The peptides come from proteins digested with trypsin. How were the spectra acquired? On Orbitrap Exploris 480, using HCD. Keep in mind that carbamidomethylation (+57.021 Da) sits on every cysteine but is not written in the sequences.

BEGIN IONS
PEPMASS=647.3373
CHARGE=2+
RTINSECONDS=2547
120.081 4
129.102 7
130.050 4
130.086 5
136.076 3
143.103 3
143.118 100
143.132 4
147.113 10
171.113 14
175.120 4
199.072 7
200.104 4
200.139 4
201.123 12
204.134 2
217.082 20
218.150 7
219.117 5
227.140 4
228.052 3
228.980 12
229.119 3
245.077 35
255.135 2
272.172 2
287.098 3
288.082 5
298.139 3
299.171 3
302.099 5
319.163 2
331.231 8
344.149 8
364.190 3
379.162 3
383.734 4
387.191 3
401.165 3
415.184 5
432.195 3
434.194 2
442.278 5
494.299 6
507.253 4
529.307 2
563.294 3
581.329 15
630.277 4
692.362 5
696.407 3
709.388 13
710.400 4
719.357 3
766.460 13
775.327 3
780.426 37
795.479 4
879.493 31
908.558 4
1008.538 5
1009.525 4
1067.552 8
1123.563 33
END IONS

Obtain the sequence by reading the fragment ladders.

The precursor sits at m/z 647.3373 with charge 2+, so the neutral mass is 1292.660 Da.

The y series goes from the C-terminus, and its starting value is water plus a proton (19.018):
y1 147.113: +128.095 = K
y2 218.150: +71.037 = A
y3 331.231: +113.081 = L/I
y4 494.299: +163.068 = Y
y5 581.329: +87.030 = S
y6 709.388: +128.059 = Q
y7 780.426: +71.038 = A
y8 879.493: +99.067 = V
y9 1008.538: +129.045 = E
y10 1123.563: +115.025 = D
From the end of the y ladder to the whole peptide (MH+): 170.10 = a mass that would fit A + V, or G + L/I

b ions: N-terminus first, starting mass one proton (1.007):
b2 171.113: +170.106 = a mass that would fit A + V, or G + L/I
b4 415.184: +244.071 = a mass that would fit D + E, or M(+15.99) + P

These steps get as far as <gap 170.106>DEVAQSYLAK, leaving the gaps open. Leu and Ile weigh the same, so both are written L.

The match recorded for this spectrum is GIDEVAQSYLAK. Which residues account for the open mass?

- GI: calculated 170.106, observed 170.106
The whole peptide comes to 1292.661 Da, against 1292.660 measured.

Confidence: very strong, 99%
What each peak is:
y1 147.113
y2 218.150
y3 331.231
y4 494.299
y5 581.329
y6 709.388
y7 780.426
y8 879.493
y9 1008.538
y10 1123.563
b2 171.113
b4 415.184
y1-18 129.102
y1-17 130.086
y2-18 200.139
y2-17 201.123
y6-17 692.362
a2 143.118
internal AQ 200.104
internal DE-28 217.082
internal ID 229.119
internal DE 245.077
internal VAQ 299.171
internal SYL 364.190
internal QSY 379.162
imm Y 136.076